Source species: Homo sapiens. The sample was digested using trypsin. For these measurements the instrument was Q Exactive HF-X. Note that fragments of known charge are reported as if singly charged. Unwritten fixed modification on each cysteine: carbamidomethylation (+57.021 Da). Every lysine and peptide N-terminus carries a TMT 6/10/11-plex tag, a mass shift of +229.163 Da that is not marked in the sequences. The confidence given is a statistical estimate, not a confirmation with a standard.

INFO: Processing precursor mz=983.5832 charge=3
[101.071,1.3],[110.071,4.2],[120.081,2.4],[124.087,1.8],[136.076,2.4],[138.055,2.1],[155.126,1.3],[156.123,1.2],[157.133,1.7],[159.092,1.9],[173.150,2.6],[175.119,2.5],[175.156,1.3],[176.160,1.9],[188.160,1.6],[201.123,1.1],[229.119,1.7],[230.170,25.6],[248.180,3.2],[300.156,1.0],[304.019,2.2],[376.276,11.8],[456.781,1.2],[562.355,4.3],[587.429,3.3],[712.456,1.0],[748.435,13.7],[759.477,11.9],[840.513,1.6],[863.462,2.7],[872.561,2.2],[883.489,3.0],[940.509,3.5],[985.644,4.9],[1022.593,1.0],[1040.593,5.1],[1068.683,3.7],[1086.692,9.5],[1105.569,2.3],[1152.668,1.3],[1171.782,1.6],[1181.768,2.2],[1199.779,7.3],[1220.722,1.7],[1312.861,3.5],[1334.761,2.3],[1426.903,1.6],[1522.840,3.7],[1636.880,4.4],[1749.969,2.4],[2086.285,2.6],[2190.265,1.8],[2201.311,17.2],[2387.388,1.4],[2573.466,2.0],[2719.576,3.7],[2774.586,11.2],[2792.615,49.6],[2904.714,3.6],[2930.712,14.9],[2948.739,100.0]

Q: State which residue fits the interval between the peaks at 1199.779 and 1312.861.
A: A gap of 113.082 fits leucine or isoleucine (L/I), residue mass 113.084.

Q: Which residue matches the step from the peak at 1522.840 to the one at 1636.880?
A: A difference of 114.040 is observed; it matches asparagine (N), residue mass 114.043.

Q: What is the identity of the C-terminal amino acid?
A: Lysine, i.e. K.

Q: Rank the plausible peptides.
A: KGDILTLLNSTNKDWWK
How sure: 99%

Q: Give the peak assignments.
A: 376.276: y_1 | 562.355: y_2 | 748.435: y_3 | 863.462: y_4 | 1220.722: y_5 | 1334.761: y_6 | 1522.840: y_8 | 1636.880: y_9 | 1749.969: y_10 | 2190.265: y_14 | 587.429: b_1 | 759.477: b_3 | 872.561: b_4 | 985.644: b_5 | 1086.692: b_6 | 1199.779: b_7 | 1312.861: b_8 | 1426.903: b_9 | 2086.285: b_13 | 2201.311: b_14 | 2387.388: b_15 | 2573.466: b_16 | 1068.683: b_6-H2O | 1181.768: b_7-H2O | 1171.782: a_7 | 2948.739: p | 159.092: imm. W | 230.170: intact tag